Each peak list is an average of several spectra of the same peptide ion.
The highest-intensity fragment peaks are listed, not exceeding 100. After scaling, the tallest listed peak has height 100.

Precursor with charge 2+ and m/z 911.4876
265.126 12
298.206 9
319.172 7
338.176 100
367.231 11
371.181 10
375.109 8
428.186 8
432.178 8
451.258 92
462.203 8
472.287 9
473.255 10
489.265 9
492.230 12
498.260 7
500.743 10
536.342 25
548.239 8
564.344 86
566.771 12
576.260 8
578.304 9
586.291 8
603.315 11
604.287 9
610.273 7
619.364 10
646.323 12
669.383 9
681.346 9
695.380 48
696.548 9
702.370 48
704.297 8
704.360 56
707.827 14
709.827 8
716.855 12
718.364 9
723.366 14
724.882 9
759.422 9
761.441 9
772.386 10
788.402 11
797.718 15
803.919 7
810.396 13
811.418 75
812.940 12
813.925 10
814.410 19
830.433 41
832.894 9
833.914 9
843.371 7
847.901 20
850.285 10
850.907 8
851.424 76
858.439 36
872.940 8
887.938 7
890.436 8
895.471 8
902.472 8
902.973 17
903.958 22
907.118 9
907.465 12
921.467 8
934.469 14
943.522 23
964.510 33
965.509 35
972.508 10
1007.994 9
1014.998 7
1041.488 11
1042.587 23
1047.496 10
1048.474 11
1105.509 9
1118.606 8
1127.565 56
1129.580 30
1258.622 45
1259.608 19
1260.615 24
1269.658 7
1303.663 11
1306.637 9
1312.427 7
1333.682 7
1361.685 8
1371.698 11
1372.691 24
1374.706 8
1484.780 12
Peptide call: TVHLLMYLFTNTNVR, confident
Elemental formula: C83H132N22O22S; Share of listed intensity explained: 50%; Backbone bonds with an ion: 10 of 14; Order taken from the database: T1-V2, T12-R15
Ions assigned: 338.176 b3 | 451.258 b4 | 489.265 y4 | 536.342 a5 | 564.344 b5 | 586.291 y5-NH3 | 603.315 y5 | 695.380 b6 | 704.360 y6 | 811.418 y13++ | 851.424 y7 | 858.439 b7 | 902.472 precursor-H2O++ | 902.973 precursor-NH3++ | 964.510 y8 | 965.509 y8 iso1 | 1118.606 b9 | 1127.565 y9 | 1258.622 y10 | 1259.608 y10 iso1 | 1260.615 y10 iso2 | 1333.682 b11 | 1371.698 y11 | 1484.780 y12

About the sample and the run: The origin of the sample is Zea mays. Precursors were fragmented using CID.